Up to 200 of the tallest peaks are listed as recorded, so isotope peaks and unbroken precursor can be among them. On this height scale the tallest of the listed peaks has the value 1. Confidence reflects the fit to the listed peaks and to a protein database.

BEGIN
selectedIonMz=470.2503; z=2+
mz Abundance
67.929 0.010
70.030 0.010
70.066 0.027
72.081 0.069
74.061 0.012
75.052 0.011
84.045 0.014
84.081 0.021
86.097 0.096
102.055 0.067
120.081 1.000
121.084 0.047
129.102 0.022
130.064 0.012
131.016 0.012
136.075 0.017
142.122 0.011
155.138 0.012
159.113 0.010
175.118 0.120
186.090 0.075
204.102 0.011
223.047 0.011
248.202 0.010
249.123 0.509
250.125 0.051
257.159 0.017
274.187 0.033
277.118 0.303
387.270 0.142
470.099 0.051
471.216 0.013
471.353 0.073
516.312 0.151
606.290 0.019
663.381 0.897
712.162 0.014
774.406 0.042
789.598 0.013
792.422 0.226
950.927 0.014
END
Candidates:
1) FEFELVR: almost certain
PTMs: none | Molecular formula: C45H66N10O12 | Error: -0.1 ppm | Share of listed intensity explained: 88% | Backbone bonds with an ion: 6 of 6 | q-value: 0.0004 | Protein: PKD domain containing protein (Fjoh_1123, A5FKW5) | Organism: Flavobacterium johnsoniae | Measured neutral mass: 938.486 Da
Ion assignments: 72.081 (imm(V)) | 84.045 (imm(E-H2O)) | 86.097 (imm(L/I)) | 102.055 (imm(E)) | 120.081 (imm(F)) | 121.084 (imm(F) iso1) | 175.118 (y1) | 249.123 (a2) | 250.125 (a2 iso1) | 257.159 (y2-NH3) | 274.187 (y2) | 277.118 (b2) | 387.270 (y3) | 516.312 (y4) | 663.381 (y5) | 774.406 (y6-H2O) | 792.422 (y6)

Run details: The sample material stems from Flavobacterium johnsoniae. Conditions of this sample: strain: CJ1827 (streptomycin-resistant derivative of ATCC 17061); material: cell lysate; medium: Casitone Yeast Extract (CYE); extract: anti-GFP co-immunoprecipitation after DSSO cross-linking. Protein cleavage by trypsin. The mass spectrometer was Q Exactive Plus. These are deconvoluted peaks, so an ion of higher charge, the precursor included, can appear at its 1+ m/z.